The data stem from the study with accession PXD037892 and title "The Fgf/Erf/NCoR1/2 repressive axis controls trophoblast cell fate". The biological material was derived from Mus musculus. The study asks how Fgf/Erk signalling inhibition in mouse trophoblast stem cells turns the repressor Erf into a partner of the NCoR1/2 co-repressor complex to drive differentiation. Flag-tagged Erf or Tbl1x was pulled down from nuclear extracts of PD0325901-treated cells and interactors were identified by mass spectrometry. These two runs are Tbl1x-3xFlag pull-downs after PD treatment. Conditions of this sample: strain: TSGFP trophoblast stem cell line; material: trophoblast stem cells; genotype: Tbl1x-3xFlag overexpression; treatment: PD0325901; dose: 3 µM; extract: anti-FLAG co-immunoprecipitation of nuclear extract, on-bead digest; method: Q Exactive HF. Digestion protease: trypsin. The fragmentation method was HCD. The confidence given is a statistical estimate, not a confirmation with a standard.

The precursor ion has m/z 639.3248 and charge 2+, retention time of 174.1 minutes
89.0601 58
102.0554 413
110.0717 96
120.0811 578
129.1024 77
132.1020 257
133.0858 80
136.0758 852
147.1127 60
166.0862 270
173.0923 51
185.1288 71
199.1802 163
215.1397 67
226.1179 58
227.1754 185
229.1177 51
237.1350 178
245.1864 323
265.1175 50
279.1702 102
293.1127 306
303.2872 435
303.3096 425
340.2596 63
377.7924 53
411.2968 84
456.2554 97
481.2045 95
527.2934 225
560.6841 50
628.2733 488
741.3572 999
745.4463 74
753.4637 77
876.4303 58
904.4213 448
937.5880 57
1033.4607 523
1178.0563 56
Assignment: HVDEFIYELL (prob. 99%)
Mods: none
Calculated monoisotopic mass: 1276.6340 Da
Mass error: +0.9 ppm
Intensity explained: 68%
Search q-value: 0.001
Protein match: Pre-mRNA-splicing factor 38A (Prpf38a, Q4FK66)
Species: Mus musculus
Precursor neutral mass: 1276.635 Da
Residues whose order the peaks leave open: H1-V2, D3-E4
What each peak is: Imm-E 102.0554, Imm-H 110.0717, Imm-F 120.0811, y1 132.1020, Imm-Y 136.0758, y2-18 227.1754, b2 237.1350, y2 245.1864, internal YE-28 265.1175, internal YE 293.1127, b4 481.2045, b5 628.2733, b6 741.3572, a7 876.4303, b7 904.4213, b8 1033.4607